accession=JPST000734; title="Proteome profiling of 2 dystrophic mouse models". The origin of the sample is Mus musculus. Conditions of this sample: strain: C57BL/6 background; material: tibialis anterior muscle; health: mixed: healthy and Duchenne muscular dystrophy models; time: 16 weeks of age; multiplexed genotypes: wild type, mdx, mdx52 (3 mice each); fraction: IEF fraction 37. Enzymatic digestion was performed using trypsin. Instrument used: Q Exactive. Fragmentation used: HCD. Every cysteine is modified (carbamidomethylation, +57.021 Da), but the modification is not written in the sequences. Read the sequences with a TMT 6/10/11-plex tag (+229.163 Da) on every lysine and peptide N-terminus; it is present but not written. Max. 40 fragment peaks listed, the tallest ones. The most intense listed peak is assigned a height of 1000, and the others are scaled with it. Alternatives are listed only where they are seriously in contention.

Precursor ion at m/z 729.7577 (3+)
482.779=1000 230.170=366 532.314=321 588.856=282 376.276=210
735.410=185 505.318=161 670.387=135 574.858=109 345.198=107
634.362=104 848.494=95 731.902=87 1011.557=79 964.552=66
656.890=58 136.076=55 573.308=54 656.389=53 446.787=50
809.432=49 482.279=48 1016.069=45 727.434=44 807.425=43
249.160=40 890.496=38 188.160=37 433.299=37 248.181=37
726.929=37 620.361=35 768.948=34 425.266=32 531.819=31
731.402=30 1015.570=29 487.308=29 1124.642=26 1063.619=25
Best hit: DFKDVIYLTEEK, 99%
Modified residues: only the fixed ones
Molecular formula: C93[13C]12H166N17[15N]3O29
Error: +3.2 ppm
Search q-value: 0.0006
From protein: Ubiquitin-protein ligase E3A (Ube3a, O08759)
Taxon: Mus musculus
Neutral mass: 2186.251 Da
Order not fixed by the main ion series: F2-K3
Ion assignments:
482.779=1000 [b4^2] 230.170=366 [whole tag] 532.314=321 [b5^2] 588.856=282 [b6^2] 376.276=210 [y1]
735.410=185 [y4] 505.318=161 [y2] 670.387=135 [b7^2] 574.858=109 [unknown] 345.198=107 [b1]
634.362=104 [y3] 848.494=95 [y5] 731.902=87 [unknown] 1011.557=79 [y6] 964.552=66 [b4]
656.890=58 [unknown] 136.076=55 [imm(Y)] 573.308=54 [unknown] 656.389=53 [unknown] 446.787=50 [unknown]
809.432=49 [unknown] 482.279=48 [unknown] 1016.069=45 [unknown] 727.434=44 [b8^2 13C] 807.425=43 [unknown]
249.160=40 [unknown] 890.496=38 [unknown] 188.160=37 [unknown] 433.299=37 [unknown] 248.181=37 [unknown]
726.929=37 [b8^2] 620.361=35 [internal-FKD] 768.948=34 [unknown] 425.266=32 [b3^2] 531.819=31 [unknown]
731.402=30 [unknown] 1015.570=29 [unknown] 487.308=29 [y2-H2O] 1124.642=26 [y7] 1063.619=25 [b5]